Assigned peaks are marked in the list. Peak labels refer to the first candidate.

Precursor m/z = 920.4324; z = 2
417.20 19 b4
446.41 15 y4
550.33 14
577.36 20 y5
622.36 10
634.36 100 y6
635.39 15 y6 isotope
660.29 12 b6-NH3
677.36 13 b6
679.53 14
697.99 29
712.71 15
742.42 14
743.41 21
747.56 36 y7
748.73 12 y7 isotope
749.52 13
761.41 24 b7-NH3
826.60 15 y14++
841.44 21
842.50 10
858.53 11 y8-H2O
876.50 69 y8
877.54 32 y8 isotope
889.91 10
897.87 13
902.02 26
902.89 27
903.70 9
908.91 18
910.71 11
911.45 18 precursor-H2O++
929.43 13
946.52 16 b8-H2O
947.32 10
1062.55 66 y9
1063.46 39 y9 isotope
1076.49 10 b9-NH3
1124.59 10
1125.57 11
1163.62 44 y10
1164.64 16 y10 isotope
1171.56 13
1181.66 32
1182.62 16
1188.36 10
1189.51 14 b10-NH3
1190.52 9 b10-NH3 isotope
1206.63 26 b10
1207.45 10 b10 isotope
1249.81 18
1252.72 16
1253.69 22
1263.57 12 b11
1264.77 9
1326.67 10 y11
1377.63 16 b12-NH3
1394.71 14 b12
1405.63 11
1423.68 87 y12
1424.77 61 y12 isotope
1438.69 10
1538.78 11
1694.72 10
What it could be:
* TSNNPYTWEIGMGELK: very strong
Mods: none; Elemental formula: C81H122N20O27S; Monoisotopic mass: 1838.8509 Da; Intensity explained: 63%; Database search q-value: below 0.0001; Precursor neutral mass: 1838.850 Da; Order not fixed by the main ion series: T1-S2, G13-K16

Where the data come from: The study's record names Bathymodiolus thermophilus and Bathymodiolus azoricus. Experimental condition: material: gill tissue. Protein digestion was performed with trypsin. Fragment masses are of low resolution, good to about 0.5 m/z.